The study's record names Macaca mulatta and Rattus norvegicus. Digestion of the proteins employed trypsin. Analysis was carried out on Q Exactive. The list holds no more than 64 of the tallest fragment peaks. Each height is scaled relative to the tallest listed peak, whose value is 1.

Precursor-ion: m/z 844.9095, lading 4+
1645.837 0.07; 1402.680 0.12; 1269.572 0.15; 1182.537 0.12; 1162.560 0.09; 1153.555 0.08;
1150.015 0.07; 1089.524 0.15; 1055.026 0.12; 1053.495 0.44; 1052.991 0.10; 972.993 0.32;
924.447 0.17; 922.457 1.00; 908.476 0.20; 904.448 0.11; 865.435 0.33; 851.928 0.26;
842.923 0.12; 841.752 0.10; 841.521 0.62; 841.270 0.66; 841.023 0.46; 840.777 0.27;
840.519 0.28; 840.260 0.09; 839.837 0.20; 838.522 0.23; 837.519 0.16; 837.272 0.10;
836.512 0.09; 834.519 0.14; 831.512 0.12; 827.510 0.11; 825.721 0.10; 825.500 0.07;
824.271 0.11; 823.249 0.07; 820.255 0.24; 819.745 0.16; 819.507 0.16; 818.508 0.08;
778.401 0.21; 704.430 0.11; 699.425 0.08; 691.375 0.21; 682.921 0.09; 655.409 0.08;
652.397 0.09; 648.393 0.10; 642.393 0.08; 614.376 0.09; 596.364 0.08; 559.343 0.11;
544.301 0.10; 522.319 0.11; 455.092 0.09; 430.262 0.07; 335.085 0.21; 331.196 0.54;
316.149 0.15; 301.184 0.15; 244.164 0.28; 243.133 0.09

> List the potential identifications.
{"AKTPLVDRDLTEFSELEYSEMGSSFNVSPK": 0.99}

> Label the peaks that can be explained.
243.133 (EL internal), 244.164 (y2), 301.184 (b3), 331.196 (y3), 430.262 (y4), 544.301 (y5), 691.375 (y6), 778.401 (y7), 842.923 (b15-H2O(2+)), 851.928 (b15(2+)), 865.435 (y8), 904.448 (y9-H2O), 908.476 (b16(2+)), 922.457 (y9), 972.993 (b17(2+)), 1053.495 (y10), 1089.524 (b19-NH3(2+)), 1153.555 (b20-H2O(2+)), 1162.560 (b20(2+)), 1182.537 (y11), 1269.572 (y12)